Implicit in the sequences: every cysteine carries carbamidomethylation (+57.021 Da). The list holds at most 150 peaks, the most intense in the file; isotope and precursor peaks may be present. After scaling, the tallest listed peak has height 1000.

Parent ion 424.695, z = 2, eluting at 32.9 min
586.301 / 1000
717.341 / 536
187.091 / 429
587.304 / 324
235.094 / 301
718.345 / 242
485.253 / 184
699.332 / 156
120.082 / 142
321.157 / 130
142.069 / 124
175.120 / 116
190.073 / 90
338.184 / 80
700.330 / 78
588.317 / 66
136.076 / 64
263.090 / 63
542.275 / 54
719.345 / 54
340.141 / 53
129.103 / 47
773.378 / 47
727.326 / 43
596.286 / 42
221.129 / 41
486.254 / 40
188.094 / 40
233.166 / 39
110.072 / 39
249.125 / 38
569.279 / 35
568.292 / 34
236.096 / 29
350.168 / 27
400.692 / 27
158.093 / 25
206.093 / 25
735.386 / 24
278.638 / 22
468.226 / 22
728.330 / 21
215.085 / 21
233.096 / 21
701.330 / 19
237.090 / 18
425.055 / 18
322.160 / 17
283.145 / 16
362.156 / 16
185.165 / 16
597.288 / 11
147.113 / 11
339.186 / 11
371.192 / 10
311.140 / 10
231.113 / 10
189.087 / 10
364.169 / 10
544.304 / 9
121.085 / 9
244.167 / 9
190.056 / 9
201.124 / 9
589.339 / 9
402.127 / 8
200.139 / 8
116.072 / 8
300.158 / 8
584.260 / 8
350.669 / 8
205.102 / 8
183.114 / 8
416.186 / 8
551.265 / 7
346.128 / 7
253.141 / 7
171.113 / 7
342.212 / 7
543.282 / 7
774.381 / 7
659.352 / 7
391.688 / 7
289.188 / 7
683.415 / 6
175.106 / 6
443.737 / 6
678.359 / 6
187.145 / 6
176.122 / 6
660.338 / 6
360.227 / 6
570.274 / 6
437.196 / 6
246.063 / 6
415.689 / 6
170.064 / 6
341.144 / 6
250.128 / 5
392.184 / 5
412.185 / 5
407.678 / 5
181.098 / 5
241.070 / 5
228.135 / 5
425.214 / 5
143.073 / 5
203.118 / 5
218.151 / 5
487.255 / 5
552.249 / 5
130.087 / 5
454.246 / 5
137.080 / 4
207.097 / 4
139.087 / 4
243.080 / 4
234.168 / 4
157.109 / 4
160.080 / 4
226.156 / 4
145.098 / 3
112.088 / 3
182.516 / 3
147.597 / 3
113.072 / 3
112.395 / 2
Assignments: y1 +R (175.12) | y2 +Y (338.18) | y3 +F (485.25) | y4 +T (586.30) | y5 +M (717.34) | b2 +MM (263.09) | y1-H2O (157.11) | y1-NH3 (158.09) | y2-NH3 (321.16) | y3-NH3 (468.23) | y4-H2O (568.29) | y4-NH3 (569.28) | y5-H2O (699.33) | y5-H2O++ (350.17) | b3-H2O (346.13) | a2 (235.09) | p-H2O++ (415.69) | p-NH3++ (416.19) | MT-CO internal (205.10) | MT-H2O internal (215.09) | TF-CO internal (221.13) | TF-H2O internal (231.11) | MT internal (233.10) | TF internal (249.13) | FY-CO internal (283.15) | FY internal (311.14) | TFY internal (412.19) | imm. R-NH3 (112.09) | imm. F (120.08) | imm. Y (136.08) | imm. F 13C (121.09) | imm. Y 13C (137.08) | y1 13C (176.12) | a2 13C (236.10) | TF internal 13C (250.13) | y2-NH3 13C (322.16) | y2 13C (339.19) | y5-H2O++ 13C (350.67) | y3 13C (486.25) | y3 13C2 (487.26) | y4 13C (587.30) | y5-H2O 13C (700.33) | y5-H2O 13C2 (701.33) | y5 13C (718.35) | y5 13C2 (719.35)
Best hit: MMTFYR
How sure: 0.99
PTMs: none; Cleavages seen: 5 of 5; Organism: Homo sapiens; Neutral mass: 847.375 Da; Residues whose order the peaks leave open: none

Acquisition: Sample origin: Homo sapiens. Fragmentation used: HCD.